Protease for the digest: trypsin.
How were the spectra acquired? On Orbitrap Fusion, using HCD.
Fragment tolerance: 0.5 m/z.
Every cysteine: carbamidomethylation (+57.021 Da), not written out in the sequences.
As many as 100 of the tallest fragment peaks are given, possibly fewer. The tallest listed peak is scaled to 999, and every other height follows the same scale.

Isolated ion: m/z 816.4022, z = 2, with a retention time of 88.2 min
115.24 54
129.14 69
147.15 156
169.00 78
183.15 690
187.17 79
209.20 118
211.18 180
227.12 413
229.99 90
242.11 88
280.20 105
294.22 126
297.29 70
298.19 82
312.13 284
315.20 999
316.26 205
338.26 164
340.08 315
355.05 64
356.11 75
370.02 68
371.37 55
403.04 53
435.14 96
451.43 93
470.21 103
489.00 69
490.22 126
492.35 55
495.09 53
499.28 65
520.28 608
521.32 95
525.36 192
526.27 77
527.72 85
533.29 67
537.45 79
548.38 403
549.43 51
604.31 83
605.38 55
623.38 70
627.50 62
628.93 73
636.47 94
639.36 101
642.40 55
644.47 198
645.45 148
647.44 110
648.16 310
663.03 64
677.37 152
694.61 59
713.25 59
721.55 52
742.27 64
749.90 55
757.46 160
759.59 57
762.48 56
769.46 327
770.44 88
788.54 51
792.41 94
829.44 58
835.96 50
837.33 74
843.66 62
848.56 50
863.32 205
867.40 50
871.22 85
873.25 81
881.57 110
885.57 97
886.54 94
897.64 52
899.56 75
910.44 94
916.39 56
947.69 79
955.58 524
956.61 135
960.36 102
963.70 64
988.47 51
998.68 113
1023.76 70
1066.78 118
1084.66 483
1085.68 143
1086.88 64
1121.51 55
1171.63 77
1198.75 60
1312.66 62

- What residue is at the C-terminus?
  The residue is lysine (K).

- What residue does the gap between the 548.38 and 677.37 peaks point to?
  The residue mass of glutamate (E) is 129.04, which matches the gap of 128.99.

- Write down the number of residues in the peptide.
  The peptide is 14 residues long.

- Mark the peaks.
  129.14 is y(1)-H2O, 147.15 is y(1), 209.20 is b(2), 297.29 is y(3)-H2O, 298.19 is y(3)-NH3, 315.20 is y(3), 338.26 is b(3), 435.14 is b(4), 520.28 is a(5), 525.36 is y(5), 526.27 is y(5) M+1, 548.38 is b(5), 549.43 is b(5) M+1, 636.47 is y(6)-H2O, 648.16 is y(11)(2+), 677.37 is b(6), 769.46 is y(7), 770.44 is y(7) M+1, 863.32 is b(7), 955.58 is y(8), 956.61 is y(8) M+1, 960.36 is b(8)-H2O, 1084.66 is y(9), 1085.68 is y(9) M+1

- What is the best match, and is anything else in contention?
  {"[-17.0265]-QPEPIEWDEPLPAK": 0.99}

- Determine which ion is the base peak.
  m/z 315.20 is y(3): the last 3 residues (PAK), charge 1+.

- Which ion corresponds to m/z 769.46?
  m/z 769.46, ion y(7), the last 7 residues (DEPLPAK), charge 1+.

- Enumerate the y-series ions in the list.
  y1, y3, y5, y7, y8, y9 and y11.